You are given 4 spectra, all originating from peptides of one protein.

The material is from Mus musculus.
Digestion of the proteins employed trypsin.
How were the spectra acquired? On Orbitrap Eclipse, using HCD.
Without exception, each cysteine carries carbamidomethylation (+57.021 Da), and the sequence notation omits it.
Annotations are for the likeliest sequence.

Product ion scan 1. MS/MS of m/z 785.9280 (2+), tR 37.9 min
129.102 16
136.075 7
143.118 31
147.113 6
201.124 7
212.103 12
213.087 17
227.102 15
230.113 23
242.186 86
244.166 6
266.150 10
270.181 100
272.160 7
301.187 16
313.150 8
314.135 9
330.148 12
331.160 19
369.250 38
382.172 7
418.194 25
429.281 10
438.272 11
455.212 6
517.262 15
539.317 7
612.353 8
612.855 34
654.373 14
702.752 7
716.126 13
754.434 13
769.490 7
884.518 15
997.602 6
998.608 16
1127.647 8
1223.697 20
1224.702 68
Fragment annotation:
ion	m/z
y1 +K	147.11
y2 +P	244.17
y3 +G	301.19
y4 +K	429.28
y7 +LNL	769.49
y8 +D	884.52
y9 +I	997.60
y11 +PE	1223.70
y11++	612.35
b2 +IS	201.12
y1-H2O	129.10
b3-H2O	330.15
ID: ISM(ox)PEIDLNLKGPK
Match confidence: 0.99
Could also be: n/a

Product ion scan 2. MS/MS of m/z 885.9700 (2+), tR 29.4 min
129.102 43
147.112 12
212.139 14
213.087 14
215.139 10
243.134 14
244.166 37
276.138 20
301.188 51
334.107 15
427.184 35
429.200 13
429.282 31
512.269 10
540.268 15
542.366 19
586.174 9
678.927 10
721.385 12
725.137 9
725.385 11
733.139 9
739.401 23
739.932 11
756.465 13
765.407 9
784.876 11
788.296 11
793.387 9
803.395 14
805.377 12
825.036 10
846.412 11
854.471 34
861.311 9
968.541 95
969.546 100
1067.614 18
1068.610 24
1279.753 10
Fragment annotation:
ion	m/z
y1 +K	147.11
y2 +P	244.17
y3 +G	301.19
y4 +K	429.28
y5 +I	542.37
y7 +VD	756.47
y9 +PD	968.54
y10 +V	1067.61
b2 +IE	243.13
b4 +GE	429.20
b7 +M(ox)KV	803.40
y1-H2O	129.10
y8-NH3	854.47
b7-CH4SO	739.40
a2	215.14
int PD	213.09
int M(ox)K	276.14
int GEM(ox)	334.11
int PDVD	427.18
int PDVDI	540.27
y9 iso1	969.55
ID: IEGEM(ox)KVPDVDIKGPK
Match confidence: 0.99
Could also be: n/a

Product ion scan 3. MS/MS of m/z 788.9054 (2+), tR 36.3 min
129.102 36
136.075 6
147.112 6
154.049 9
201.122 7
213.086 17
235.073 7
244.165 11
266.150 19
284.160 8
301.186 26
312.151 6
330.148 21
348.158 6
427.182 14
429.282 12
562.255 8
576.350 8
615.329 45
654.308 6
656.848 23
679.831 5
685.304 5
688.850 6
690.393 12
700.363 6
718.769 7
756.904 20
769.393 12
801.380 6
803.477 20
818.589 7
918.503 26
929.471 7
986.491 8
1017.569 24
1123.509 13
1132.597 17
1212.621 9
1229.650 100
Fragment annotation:
ion	m/z
y1 +K	147.11
y2 +P	244.17
y3 +G	301.19
y4 +K	429.28
y5 +F	576.35
y6 +N	690.39
y7 +L	803.48
y8 +D	918.50
y9 +V	1017.57
y10 +D	1132.60
y11 +P	1229.65
y11++	615.33
y12++ +M(ox)	688.85
b2 +IS	201.12
b3 +M(ox)	348.16
y1-H2O	129.10
y3-NH3	284.16
y11-NH3	1212.62
y12-CH4SO++	656.85
b3-H2O	330.15
parent-CH4SO++	756.90
int PD	213.09
int SM(ox)	235.07
int PDVD	427.18
int PDVDLN	654.31
ID: ISM(ox)PDVDLNFKGPK
Match confidence: 0.99
Could also be: n/a

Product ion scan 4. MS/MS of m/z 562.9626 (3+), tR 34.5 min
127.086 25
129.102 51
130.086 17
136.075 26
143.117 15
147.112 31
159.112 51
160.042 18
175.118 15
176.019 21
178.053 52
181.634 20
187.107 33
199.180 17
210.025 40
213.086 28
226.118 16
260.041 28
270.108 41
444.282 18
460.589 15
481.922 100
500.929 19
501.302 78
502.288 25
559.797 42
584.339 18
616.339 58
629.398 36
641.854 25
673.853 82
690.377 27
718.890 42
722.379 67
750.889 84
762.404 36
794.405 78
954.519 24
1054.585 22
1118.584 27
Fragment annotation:
ion	m/z
y1 +K	147.11
y4 +PSL	444.28
y5 +G	501.30
y6 +K	629.40
y9++ +M(ox)NL	502.29
y10 +D	1118.58
y10++	559.80
y11++ +L	616.34
y12++ +D	673.85
y13++ +P	722.38
y13+++	481.92
y14++ +G	750.89
y14+++	500.93
y15++ +S	794.41
b2 +VS	187.11
y1-H2O	129.10
y1-NH3	130.09
y10-CH4SO	1054.59
y11-CH4SO++	584.34
y12-CH4SO++	641.85
y13-CH4SO++	690.38
y14-CH4SO++	718.89
y15-CH4SO++	762.40
b3-H2O	226.12
a2	159.11
int PD	213.09
int GPD	270.11
ID: VSGPDLDM(ox)NLKGPSLK
Match confidence: 0.99
Could also be: n/a

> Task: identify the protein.
AHNAK nucleoprotein (Ahnak, E9Q616).